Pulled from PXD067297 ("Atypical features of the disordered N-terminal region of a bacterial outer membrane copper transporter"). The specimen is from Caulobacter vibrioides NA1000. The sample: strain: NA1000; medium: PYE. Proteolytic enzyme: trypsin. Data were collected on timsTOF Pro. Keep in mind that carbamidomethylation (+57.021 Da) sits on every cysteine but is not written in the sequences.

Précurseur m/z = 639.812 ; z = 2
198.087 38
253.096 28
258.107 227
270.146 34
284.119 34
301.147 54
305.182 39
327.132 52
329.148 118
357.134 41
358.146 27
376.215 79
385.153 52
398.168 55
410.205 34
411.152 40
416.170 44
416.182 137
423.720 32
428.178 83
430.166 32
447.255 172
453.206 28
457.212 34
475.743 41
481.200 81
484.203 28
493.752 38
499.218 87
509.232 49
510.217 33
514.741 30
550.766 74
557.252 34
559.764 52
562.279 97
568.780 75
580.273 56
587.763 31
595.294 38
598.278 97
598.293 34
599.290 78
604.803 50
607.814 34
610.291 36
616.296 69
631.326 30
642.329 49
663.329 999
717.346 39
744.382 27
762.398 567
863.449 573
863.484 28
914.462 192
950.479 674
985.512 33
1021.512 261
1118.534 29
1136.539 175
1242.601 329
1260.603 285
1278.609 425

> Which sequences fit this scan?
- AADASTVTDAASAK [99%]

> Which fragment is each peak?
b3 = 258.107; y3 = 305.182; b4 = 329.148; y4 = 376.215; b5-H2O = 398.168; b5 = 416.182; y9-NH3++ = 423.720; y5 = 447.255; y10++ = 475.743; b6-H2O = 499.218; y12-H2O++ = 559.764; y6 = 562.279; y12++ = 568.780; y13-H2O++ = 595.294; b7-H2O = 598.278; b7 = 616.296; y7 = 663.329; b8 = 717.346; y8-H2O = 744.382; y8 = 762.398; y9 = 863.449; y10 = 950.479; y11 = 1021.512; y12-H2O = 1118.534; y12 = 1136.539; precursor = 1278.609

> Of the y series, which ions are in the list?
y3, y4, y5, y6, y7, y8, y9, y10, y11 and y12.